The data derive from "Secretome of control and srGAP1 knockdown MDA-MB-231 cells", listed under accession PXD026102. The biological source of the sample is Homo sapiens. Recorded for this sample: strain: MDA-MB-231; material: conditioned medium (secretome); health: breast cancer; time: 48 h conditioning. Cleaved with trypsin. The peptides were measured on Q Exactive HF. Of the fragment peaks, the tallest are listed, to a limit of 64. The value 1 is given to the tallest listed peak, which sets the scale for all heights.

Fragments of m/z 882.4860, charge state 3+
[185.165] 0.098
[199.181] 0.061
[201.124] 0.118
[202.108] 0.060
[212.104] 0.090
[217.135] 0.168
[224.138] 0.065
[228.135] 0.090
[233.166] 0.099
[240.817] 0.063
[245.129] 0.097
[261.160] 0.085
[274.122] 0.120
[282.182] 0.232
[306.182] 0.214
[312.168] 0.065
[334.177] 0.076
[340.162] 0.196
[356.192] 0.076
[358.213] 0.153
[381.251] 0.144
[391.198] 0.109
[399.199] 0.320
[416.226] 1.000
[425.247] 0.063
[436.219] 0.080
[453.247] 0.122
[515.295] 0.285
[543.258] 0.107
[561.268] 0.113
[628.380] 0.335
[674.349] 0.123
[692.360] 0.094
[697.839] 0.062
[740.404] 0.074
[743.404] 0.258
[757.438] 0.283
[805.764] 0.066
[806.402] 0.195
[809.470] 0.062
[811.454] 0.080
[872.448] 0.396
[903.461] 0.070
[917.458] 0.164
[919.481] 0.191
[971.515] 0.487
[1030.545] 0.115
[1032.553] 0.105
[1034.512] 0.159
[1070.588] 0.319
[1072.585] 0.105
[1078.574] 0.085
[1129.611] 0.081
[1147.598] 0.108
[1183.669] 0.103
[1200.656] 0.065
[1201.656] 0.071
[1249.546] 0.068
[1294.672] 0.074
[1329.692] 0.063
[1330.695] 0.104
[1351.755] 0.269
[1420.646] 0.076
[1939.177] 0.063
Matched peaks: 416.226: y4 | 515.295: y5 | 628.380: y6 | 743.404: y7 | 872.448: y8 | 971.515: y9 | 1070.588: y10 | 1183.669: y11 | 1351.755: y13 | 334.177: b2 | 391.198: b3 | 692.360: b6 | 806.402: b7 | 919.481: b8 | 1034.512: b9 | 1147.598: b10 | 1294.672: b11 | 399.199: y4-NH3 | 561.268: b5-H2O | 674.349: b6-H2O | 306.182: a2 | 217.135: internal-FP-CO | 228.135: internal-LN | 233.166: internal-LF-CO | 245.129: internal-FP | 261.160: internal-LF | 282.182: internal-PAL | 358.213: internal-LFP | 381.251: internal-PALV
Best candidate: (cam)-LYGSTLNIDLFPALVVEDLVPGSR
Estimated confidence: more likely than not
Lower-ranked matches: none
Measured neutral mass: 2644.436 Da